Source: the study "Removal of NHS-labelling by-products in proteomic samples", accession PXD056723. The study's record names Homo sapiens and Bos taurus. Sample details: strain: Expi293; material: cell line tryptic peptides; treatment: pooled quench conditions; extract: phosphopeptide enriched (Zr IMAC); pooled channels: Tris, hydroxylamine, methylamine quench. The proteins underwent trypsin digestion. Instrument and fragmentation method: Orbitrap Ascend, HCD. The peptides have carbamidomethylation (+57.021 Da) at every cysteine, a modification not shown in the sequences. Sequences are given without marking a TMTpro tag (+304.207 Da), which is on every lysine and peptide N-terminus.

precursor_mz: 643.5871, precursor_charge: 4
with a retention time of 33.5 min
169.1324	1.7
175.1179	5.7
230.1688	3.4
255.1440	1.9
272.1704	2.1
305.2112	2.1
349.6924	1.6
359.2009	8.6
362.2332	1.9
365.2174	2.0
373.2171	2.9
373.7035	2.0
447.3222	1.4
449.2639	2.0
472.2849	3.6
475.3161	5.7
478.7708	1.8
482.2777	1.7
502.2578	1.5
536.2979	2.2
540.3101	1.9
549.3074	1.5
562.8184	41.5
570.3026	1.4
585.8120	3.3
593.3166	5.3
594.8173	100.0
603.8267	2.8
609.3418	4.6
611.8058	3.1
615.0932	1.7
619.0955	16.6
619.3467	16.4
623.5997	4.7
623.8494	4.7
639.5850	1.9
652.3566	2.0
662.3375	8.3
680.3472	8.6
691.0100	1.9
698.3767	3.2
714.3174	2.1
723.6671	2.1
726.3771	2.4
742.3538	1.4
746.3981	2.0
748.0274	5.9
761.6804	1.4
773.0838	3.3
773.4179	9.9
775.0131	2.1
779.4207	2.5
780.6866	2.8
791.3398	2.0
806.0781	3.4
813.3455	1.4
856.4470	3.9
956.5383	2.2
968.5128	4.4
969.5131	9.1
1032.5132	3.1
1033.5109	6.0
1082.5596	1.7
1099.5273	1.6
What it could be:
1) QRAS[Phospho]NKVQDSAPVETPR (90%)
Cleavages seen: 7 of 16 | Source protein: Heme oxygenase 1 (HMOX1, P09601) | Position in protein: 238-254 | Protein's organism: Homo sapiens
Matched peaks: 175.1179 y1 | 272.1704 y2 | 373.2171 y3 | 502.2578 y4 | 698.3767 y6 | 349.6924 y6^2+ | 856.4470 y8 | 1099.5273 y10 | 255.1440 y2-NH3 | 365.2174 b4-H3PO4^2+ | 619.0955 precursor-H3PO4^4+ | 305.2112 tag ion | 619.3467 precursor-H3PO4^4+ isotope